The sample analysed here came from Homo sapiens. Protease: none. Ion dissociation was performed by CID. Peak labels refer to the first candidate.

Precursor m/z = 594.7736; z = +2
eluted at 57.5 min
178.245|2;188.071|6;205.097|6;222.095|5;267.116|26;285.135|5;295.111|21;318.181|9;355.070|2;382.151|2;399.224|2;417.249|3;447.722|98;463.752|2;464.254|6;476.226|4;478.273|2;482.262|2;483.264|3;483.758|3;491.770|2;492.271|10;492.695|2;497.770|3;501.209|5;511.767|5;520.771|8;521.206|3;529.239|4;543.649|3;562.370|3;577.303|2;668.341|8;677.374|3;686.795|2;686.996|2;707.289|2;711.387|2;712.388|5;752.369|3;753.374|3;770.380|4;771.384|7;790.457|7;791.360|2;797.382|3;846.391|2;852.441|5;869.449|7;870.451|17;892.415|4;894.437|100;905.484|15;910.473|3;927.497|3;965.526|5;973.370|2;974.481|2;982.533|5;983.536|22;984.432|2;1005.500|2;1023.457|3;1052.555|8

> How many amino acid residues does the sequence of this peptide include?
The peptide is 9 residues long.

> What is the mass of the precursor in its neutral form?
(m/z − 1.00728) × 2 = 1187.533 Da.

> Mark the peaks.
mz,ion
482.262,y4
668.341,y5
797.382,y6
894.437,y7
447.722,y7²⁺
295.111,b2
521.206,b4
707.289,b5
1023.457,b8
464.254,y4-H2O
267.116,a2

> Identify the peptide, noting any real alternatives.
MYPEWKSTF (prob. 99%)
Likely also present: HFDLNLRQF (2+, m/z 595.31): b2 285.135, y5 677.374, y6 790.457, y7 905.484, y8 1052.555